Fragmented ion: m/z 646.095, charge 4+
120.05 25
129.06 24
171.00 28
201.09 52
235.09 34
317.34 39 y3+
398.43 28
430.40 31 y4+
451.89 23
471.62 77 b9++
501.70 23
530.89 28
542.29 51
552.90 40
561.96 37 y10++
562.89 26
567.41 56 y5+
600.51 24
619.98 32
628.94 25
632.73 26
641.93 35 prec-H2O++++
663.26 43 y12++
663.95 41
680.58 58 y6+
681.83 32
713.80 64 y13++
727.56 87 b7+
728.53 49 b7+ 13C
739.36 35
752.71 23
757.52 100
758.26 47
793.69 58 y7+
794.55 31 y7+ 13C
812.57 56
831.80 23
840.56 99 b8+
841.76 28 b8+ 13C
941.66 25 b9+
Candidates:
1. DLVRDGAITQSTSDTEVILHLAAR, 90%
Modifications: none; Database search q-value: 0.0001; Precursor neutral mass: 2580.351 Da; Residues whose order the peaks leave open: D1-A7, Q10-S11, S13-D14, T15-V17, A22-R24

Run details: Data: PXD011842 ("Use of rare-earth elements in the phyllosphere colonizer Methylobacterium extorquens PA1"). The sample comes from Methylorubrum extorquens PA1. The study examines how rare-earth elements such as La3+ regulate methanol dehydrogenases and other proteins in the phyllosphere bacterium Methylobacterium extorquens PA1. Proteomes of bacteria recovered from Arabidopsis thaliana leaves (in planta) were compared with those of bacteria grown on plates, and La3+-regulated proteins were identified in defined media. Cells lysed in 8 M urea by sonication, reduced with TCEP, alkylated with iodoacetamide, trypsin-digested, C18-desalted; nanoLC on a 50 cm EASY-Spray C18 column, Orbitrap Fusion DDA top-speed with HCD and ion-trap MS2. The sample: strain: PA1; material: bacterial cells. Proteins were digested with trypsin. Mass spectrometer: Orbitrap Fusion. Fragmentation method: HCD. Fragment tolerance: 0.5 m/z.